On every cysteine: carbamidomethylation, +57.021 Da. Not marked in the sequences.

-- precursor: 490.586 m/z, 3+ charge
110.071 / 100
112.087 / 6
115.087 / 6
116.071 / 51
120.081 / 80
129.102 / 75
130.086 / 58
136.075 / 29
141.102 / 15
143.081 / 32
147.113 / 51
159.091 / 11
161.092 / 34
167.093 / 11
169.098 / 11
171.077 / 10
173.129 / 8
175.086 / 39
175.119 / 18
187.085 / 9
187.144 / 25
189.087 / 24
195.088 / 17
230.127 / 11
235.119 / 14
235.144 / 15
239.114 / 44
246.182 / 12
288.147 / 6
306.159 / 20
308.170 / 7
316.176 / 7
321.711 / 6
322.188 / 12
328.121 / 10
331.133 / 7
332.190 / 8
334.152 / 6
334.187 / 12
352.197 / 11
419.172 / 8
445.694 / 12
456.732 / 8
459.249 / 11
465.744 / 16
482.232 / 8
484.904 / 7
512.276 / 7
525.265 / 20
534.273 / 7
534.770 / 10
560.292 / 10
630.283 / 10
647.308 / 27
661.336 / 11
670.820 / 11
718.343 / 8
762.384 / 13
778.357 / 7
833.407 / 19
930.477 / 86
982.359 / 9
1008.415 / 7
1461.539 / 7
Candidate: STITHPATTTHFR
Probability: 99%
Modified residues: none
Calculated monoisotopic mass: 1468.7423 Da
Intensity explained: 39%
Bond coverage: 9 of 12
Fragment annotation:
immonium H	110.071
y8	930.477
immonium F	120.081
a2	161.092
b2	189.087
y9-H2O 2+	525.265
y1	175.119
y8 2+	465.744
y6	762.384
y2	322.188
ITH-H2O internal	334.187
y3	459.249
y3 2+	230.127
y5	661.336
ITH internal	352.197
y4	560.292
b2-H2O	171.077
y8-H2O 2+	456.732
y9 2+	534.273
immonium R-NH3	112.087

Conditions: Protein digestion was performed with trypsin. The instrument in this experiment was Q Exactive; ions were fragmented by HCD.